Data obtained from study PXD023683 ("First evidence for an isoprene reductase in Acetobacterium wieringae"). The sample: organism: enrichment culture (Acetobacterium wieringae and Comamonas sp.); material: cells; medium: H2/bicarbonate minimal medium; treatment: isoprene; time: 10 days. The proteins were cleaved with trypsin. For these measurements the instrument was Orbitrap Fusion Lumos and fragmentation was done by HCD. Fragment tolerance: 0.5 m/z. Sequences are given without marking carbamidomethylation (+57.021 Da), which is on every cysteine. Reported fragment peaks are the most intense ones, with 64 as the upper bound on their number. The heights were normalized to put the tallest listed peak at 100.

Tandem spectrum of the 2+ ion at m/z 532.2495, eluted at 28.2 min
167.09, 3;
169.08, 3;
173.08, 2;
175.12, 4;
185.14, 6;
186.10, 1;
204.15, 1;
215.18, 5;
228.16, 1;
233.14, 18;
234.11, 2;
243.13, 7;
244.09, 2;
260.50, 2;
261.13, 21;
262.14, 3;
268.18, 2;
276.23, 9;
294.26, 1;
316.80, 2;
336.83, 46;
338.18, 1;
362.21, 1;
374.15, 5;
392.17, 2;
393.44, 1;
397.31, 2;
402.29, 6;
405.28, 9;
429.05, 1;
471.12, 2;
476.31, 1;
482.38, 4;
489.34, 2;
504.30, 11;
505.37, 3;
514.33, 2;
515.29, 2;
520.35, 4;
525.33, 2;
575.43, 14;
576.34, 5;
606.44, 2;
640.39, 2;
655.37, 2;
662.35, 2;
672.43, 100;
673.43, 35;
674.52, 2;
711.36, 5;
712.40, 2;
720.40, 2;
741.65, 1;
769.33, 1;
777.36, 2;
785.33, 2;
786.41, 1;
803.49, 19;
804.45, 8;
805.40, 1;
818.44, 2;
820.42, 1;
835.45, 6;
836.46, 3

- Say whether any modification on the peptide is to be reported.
  No.

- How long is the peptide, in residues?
  Residues: 9.

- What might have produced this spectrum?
  #1 EMMPAVETR	0.99

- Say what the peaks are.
  y1: 175.12
y2: 276.23
y3: 405.28
y4: 504.30
y5: 575.43
y6: 672.43
y6(2+): 336.83
y7: 803.49
y7(2+): 402.29
b2: 261.13
y6-NH3: 655.37
b2-H2O: 243.13
b3-H2O: 374.15
a2: 233.14
y4 isotope: 505.37
y5 isotope: 576.34
y6 isotope: 673.43
y7 isotope: 804.45

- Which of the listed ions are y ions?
  y1, y2, y3, y4, y5, y6 and y7.

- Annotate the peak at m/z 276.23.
  That peak, m/z 276.23, is y2: the last 2 residues (TR), charge 1+.

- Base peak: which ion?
  The peak at m/z 672.43 is assigned to y6, which represents the last 6 residues (PAVETR), charge 1+.

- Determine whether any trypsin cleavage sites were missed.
  The peptide contains none.